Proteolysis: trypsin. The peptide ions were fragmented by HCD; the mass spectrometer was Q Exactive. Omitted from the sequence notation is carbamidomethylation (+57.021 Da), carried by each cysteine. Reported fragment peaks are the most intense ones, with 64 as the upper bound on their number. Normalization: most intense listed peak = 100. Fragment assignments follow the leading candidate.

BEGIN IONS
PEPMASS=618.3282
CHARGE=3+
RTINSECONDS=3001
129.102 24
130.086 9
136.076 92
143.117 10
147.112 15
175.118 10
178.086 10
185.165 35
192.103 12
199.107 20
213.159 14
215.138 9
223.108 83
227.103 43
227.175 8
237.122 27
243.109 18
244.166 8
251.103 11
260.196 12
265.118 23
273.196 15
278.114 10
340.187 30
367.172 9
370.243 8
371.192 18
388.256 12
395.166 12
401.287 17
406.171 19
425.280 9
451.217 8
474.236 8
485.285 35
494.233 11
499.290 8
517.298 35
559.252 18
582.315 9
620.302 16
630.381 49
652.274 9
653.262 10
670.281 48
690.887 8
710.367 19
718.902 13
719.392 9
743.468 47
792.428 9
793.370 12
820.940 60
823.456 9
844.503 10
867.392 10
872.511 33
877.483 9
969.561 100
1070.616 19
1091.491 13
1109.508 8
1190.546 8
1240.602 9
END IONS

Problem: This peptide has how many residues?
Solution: The peptide has 15 residues.

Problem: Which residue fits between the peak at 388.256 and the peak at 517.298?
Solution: Delta = 129.042; match: glutamate (E) (residue mass 129.043).

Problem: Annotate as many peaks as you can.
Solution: y1 147.112 | y2 260.196 | y3 388.256 | y4 517.298 | y5 630.381 | y6 743.468 | y7 872.511 | y8 969.561 | y8^2+ 485.285 | y9 1070.616 | b2 265.118 | b5 670.281 | y1-18 129.102 | y1-17 130.086 | y3-18 370.243 | y4-18 499.290 | b5-18 652.274 | b5-17 653.262 | b7-17 867.392 | a2 237.122 | int TP 199.107 | int IT 215.138 | int PE 227.103 | int II 227.175 | int NQ 243.109 | int YN 278.114 | int PEI 340.187 | int IEQ 371.192 | int YNQ 406.171 | int PEIIE 582.315 | int PEIIEQ 710.367 | imm. Y 136.076

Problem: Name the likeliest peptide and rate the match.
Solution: YTYNQITPEIIEQLK
Certainty: near certain, 99%

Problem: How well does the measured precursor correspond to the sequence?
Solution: By calculation the m/z is 618.3279, which means an error of +0.5 ppm.